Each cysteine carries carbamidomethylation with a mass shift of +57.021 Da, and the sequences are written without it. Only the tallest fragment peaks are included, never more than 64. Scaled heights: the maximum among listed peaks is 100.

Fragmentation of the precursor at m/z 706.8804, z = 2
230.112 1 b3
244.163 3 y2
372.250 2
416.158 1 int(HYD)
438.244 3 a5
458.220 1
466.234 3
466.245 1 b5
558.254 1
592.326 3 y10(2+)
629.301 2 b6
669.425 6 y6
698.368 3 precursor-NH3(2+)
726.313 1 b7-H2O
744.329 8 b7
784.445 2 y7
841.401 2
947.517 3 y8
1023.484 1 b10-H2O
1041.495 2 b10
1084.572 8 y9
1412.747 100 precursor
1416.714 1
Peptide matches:
#1 TGAVHYDPTVKPK - 0.99
Modified residues: none
Precursor error: +0.2 ppm
Intensity explained: 94%
Bond coverage: 7 of 12
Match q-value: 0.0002
Organism: Akkermansia muciniphila
Observed mass: 1411.746 Da
Peptide ends: one end was not made by the enzyme

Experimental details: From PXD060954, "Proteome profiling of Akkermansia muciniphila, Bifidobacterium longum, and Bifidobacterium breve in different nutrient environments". The sample analysed here came from Akkermansia muciniphila ATCC BAA-835. Proteins were cut into peptides with trypsin. Instrument for these spectra: timsTOF Pro.